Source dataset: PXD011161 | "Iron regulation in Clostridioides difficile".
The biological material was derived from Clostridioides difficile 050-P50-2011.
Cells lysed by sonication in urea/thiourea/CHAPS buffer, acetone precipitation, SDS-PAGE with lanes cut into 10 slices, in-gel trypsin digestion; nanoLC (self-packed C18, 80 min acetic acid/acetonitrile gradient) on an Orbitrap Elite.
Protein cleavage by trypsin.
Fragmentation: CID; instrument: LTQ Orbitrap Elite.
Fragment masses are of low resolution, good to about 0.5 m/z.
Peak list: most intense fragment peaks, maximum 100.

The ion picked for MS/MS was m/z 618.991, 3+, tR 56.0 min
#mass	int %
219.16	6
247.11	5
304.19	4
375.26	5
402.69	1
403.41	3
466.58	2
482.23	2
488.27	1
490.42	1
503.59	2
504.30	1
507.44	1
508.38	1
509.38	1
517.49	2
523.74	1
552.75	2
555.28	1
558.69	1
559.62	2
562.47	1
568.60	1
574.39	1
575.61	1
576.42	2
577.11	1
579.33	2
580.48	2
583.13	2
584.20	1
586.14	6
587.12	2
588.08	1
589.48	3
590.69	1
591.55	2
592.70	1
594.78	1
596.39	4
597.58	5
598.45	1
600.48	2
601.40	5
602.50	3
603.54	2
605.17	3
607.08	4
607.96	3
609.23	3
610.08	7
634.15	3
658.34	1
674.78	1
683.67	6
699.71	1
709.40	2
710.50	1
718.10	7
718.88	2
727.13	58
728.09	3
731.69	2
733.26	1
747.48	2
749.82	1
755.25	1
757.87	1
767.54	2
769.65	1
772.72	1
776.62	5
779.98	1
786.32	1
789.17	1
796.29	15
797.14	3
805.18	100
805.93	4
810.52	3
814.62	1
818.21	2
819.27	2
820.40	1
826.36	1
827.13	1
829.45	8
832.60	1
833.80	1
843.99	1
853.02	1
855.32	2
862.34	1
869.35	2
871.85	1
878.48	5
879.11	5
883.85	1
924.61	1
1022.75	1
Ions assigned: y5 596.39; y6 +L 709.40; y7 +T 810.52; y11(2+) 634.15; y12(2+) +V 683.67; y13(2+) +S 727.13; y14(2+) +V 776.62; y15(2+) +G 805.18; y16(2+) +F 878.48; b2 +VF 247.11; b3 +G 304.19; b4 +V 403.41; b6 +SV 589.48; b9(2+) +DKV 466.58; y5-NH3 579.33; y15-H2O(2+) 796.29; a2 219.16; y6 M+1 710.50
Best candidate: VFGVSVDKVNTLNYDGK - 99%
PTMs: none; Calculated monoisotopic mass: 1853.9523 Da; Explained intensity: 58%; Cleavages seen: 10 of 16; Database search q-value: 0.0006; Taxon: Clostridioides difficile; Observed mass: 1853.951 Da